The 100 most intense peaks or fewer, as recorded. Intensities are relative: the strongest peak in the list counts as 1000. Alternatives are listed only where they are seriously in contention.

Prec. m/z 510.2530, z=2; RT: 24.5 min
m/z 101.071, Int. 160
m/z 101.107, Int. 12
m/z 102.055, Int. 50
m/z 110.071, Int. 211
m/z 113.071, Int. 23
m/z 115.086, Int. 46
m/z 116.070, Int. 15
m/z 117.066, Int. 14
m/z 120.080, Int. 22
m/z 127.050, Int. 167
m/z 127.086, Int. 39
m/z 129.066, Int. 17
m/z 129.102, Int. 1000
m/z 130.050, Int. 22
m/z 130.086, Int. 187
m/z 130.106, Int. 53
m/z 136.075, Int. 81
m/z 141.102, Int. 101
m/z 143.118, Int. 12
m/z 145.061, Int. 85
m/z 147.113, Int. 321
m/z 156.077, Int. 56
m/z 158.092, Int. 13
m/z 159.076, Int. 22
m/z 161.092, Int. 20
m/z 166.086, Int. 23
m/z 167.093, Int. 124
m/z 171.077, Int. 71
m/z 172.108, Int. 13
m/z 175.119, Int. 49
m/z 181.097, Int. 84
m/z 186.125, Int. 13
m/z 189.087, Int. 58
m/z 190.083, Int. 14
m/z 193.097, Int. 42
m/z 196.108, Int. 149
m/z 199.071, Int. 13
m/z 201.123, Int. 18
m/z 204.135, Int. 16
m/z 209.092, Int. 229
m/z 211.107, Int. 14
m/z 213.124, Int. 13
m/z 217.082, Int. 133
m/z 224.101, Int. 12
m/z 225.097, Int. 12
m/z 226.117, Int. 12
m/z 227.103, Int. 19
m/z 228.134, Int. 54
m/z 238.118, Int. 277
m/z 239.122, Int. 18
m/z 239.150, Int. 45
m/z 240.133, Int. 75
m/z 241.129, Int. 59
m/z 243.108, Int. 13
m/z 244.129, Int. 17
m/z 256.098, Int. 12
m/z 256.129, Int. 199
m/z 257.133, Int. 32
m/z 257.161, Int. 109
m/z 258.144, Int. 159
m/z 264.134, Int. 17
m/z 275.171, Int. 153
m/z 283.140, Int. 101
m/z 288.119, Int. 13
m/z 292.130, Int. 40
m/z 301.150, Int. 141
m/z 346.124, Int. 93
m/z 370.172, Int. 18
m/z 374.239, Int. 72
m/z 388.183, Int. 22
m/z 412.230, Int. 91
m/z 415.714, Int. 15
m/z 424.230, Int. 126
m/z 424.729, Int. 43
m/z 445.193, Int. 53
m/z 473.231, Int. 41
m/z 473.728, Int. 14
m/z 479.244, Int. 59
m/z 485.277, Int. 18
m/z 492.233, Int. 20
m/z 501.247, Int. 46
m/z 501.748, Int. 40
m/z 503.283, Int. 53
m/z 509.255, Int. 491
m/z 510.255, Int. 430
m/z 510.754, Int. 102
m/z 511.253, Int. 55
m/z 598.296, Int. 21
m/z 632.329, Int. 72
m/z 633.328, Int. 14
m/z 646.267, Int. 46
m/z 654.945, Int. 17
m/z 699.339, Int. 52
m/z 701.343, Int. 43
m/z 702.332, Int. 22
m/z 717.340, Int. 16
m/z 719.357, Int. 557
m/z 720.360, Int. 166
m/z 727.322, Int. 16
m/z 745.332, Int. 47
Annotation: 147.113 [y1 +K]; 275.171 [y2 +Q]; 374.239 [y3 +V]; 503.283 [y4 +E]; 632.329 [y5 +E]; 719.357 [y6 +S]; 424.230 [y7++ +K]; 301.150 [b2 +[+57.0215]-DK]; 388.183 [b3 +S]; 646.267 [b5 +EE]; 745.332 [b6 +V]; 129.102 [y1-H2O]; 130.086 [y1-NH3]; 257.161 [y2-H2O]; 258.144 [y2-NH3]; 485.277 [y4-H2O]; 701.343 [y6-H2O]; 702.332 [y6-NH3]; 415.714 [y7-NH3++]; 283.140 [b2-H2O]; 370.172 [b3-H2O]; 727.322 [b6-H2O]; 145.061 [a1]; 717.340 [a6]; 501.247 [precursor-H2O++]; 510.255 [precursor++]; 346.124 [int SEE]; 445.193 [int SEEV]; 101.071 [Imm-Q]; 101.107 [Imm-K]; 102.055 [Imm-E]; 130.106 [y1-H2O isotope]; 424.729 [y7++ isotope]; 501.748 [precursor-H2O++ isotope]; 510.754 [precursor++ isotope]; 511.253 [precursor++ 2nd isotope]; 633.328 [y5 isotope]; 720.360 [y6 isotope]
Candidates, best first:
- [+57.0215]-DKSEEVQK, 0.85
- something unlisted, 0.15
Error: -1.6 ppm | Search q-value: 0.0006 | From protein: Desmoplakin (DSP, P15924) | Precursor neutral mass: 1018.491 Da | Residues the ladder does not order: none

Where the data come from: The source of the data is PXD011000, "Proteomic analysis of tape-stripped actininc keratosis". The origin of the sample is Homo sapiens. Conditions of this sample: material: skin stratum corneum (tape strip); clinical group: actinic keratosis lesion. Digestion was done with trypsin. Spectra were recorded on Q Exactive using HCD fragmentation.